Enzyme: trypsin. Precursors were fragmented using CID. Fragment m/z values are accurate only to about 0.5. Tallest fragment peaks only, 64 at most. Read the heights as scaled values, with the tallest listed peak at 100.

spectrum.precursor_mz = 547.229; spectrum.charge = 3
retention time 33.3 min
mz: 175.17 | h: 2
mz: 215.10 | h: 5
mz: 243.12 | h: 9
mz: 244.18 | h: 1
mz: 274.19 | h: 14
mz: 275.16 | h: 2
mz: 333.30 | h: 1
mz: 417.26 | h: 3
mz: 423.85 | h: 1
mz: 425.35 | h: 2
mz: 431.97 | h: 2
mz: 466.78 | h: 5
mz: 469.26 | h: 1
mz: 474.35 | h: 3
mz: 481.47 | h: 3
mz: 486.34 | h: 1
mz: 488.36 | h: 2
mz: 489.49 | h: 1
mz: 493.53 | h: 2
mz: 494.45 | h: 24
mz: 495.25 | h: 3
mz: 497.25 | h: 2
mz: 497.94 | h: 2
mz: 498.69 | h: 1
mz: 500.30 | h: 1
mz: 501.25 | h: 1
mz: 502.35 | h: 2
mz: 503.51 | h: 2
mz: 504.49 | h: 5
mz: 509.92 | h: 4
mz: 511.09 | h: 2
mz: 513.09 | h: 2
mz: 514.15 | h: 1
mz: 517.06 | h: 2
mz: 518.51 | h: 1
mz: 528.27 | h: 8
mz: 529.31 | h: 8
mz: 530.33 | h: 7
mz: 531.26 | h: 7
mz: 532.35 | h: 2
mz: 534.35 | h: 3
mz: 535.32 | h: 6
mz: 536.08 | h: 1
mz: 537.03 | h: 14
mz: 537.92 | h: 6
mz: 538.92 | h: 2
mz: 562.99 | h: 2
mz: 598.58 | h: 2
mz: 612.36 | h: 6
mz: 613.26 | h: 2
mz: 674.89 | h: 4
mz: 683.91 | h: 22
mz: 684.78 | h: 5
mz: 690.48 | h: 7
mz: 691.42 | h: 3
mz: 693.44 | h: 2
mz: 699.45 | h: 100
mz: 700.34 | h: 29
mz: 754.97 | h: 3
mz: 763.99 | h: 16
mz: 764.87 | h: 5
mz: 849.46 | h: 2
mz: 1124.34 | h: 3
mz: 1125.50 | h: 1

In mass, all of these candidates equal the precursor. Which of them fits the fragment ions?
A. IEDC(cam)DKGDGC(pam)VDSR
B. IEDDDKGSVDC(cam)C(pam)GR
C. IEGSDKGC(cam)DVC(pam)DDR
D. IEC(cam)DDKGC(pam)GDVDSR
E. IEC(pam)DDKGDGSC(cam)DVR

E
The b and y ion matches total 8 for A, 5 for B, 8 for C, 6 for D and 13 for E.

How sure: 0.90
Fragment ions:
175.17,y1 +R
274.19,y2 +V
612.36,y11^2
699.45,y12^2 +C(pam)
763.99,y13^2 +E
243.12,b2 +IE
417.26,b3 +C(pam)
474.35,b8^2
683.91,b12^2
531.26,y4-H2O
488.36,y9-H2O^2
754.97,y13-H2O^2
537.03,b10-H2O^2
674.89,b12-H2O^2
215.10,a2